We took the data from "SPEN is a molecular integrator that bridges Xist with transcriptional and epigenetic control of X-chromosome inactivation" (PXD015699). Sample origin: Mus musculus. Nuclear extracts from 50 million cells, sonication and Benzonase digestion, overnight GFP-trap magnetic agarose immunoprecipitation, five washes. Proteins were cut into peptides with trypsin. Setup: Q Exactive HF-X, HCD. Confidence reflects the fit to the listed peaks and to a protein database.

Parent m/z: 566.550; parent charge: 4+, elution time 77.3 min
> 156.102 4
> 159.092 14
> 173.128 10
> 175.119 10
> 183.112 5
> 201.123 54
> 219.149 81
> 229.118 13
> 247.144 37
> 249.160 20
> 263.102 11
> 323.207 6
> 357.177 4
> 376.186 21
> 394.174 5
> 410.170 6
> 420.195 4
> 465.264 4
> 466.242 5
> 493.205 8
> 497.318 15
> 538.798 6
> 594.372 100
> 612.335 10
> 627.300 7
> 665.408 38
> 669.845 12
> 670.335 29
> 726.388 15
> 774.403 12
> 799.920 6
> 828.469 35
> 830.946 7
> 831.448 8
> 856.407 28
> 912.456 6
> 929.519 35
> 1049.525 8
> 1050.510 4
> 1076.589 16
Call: DISSSLIALADKHATLSVCYR (0.90)
Modified residues: none
Taxon: Mus musculus
Order taken from the database: D1-I2, S3-L6, A8-K12, A14-L16, S17-Y20
Explained peaks: y1+ = 175.119; a2+ = 201.123; b2+ = 229.118; y5+ = 627.300; y14++ = 774.403; y15++ = 830.946; y15++ isotope = 831.448; y8+ = 912.456; y9+ = 1049.525
Probably co-isolated: VFLDFFTYAPPKPR [z=3] - b2+ = 247.144; y4+ = 497.318; y5+ = 594.372; y6+ = 665.408; y7+ = 828.469; y8+ = 929.519; y9+ = 1076.589